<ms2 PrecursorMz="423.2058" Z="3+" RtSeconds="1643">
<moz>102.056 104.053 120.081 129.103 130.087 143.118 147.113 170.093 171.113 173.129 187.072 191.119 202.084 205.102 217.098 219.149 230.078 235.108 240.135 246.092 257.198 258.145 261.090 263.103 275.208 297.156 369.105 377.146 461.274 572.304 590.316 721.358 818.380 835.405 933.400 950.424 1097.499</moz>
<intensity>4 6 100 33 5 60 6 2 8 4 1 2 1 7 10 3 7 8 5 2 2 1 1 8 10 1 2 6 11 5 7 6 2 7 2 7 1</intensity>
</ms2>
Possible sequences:
1. AVFDNMEGEKK - confident, 99%
PTMs: none | Theoretical neutral mass: 1266.5914 Da | Precursor error: +3.3 ppm | Matched intensity: 91% | Cleavages seen: 8 of 10 | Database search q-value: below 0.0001 | From protein: Pyruvate:ferredoxin (Flavodoxin) oxidoreductase (HMPREF9195_00206, A0AA87NRN2) | Observed mass: 1266.596 Da
Interpreted peaks: imm(E) = 102.06, imm(M) = 104.05, imm(F) = 120.08, y_1-H2O = 129.10, y_1-NH3 = 130.09, a_2 = 143.12, y_1 = 147.11, b_2 = 171.11, int(EG) = 187.07, int(DN-CO) = 202.08, int(DN) = 230.08, int(FD-CO) = 235.11, int(EK-H2O) = 240.14, int(NM) = 246.09, y_2-H2O = 257.20, int(EK) = 258.15, int(ME) = 261.09, int(FD) = 263.10, y_2 = 275.21, int(FDN) = 377.15, y_4 = 461.27, y_5-H2O = 572.30, y_5 = 590.32, y_6 = 721.36, y_7-NH3 = 818.38, y_7 = 835.41, y_8-NH3 = 933.40, y_8 = 950.42, y_9 = 1097.50

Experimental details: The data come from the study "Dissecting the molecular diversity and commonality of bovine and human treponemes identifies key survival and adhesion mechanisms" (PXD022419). Sample conditions: material: cell pellet. Proteins were proteolysed with trypsin. Which instrument? Q Exactive.